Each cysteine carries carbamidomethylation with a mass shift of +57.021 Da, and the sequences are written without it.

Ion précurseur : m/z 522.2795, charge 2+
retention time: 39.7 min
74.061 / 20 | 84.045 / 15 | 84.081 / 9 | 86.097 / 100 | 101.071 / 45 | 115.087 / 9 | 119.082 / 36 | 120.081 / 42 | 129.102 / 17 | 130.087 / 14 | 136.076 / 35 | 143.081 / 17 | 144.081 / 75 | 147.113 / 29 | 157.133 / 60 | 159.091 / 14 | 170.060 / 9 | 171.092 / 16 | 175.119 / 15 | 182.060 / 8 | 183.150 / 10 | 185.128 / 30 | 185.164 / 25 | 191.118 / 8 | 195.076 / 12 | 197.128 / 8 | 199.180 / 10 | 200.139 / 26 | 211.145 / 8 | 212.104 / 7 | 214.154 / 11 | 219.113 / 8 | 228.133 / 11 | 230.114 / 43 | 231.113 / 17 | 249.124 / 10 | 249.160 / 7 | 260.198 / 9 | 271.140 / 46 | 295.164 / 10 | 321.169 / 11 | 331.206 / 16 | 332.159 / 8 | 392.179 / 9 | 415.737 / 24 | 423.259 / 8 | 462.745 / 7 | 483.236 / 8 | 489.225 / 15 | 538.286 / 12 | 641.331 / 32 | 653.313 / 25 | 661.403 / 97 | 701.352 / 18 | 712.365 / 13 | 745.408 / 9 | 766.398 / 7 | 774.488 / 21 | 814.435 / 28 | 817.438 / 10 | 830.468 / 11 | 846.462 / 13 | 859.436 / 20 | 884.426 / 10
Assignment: ALFAPYAYK (75%); alternatively TQLYDYLK (10%)
More than one peptide fits the precursor and some of the fragments.
Explained peaks (top candidate):
  86.097 Imm-L/I
  157.133 a(2)+
  120.081 Imm-F
  136.076 Imm-Y
  641.331 y(5)+
  185.128 b(2)+
  147.113 y(1)+
  859.436 y(7)+
  129.102 y(1)-H2O+
  130.087 y(1)-NH3+
  712.365 y(6)+
  321.169 y(5)++
  84.081 Imm-K-NH3
  332.159 internal APY

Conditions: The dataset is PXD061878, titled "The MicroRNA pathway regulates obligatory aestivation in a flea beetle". Taxon: Psylliodes chrysocephalus. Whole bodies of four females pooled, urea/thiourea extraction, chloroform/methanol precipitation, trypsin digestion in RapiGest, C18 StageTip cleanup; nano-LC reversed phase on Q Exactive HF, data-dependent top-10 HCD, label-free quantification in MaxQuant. Experimental condition: material: whole body, adult females (pool of 4). Digestion was done with trypsin. Precursor fragmentation: HCD.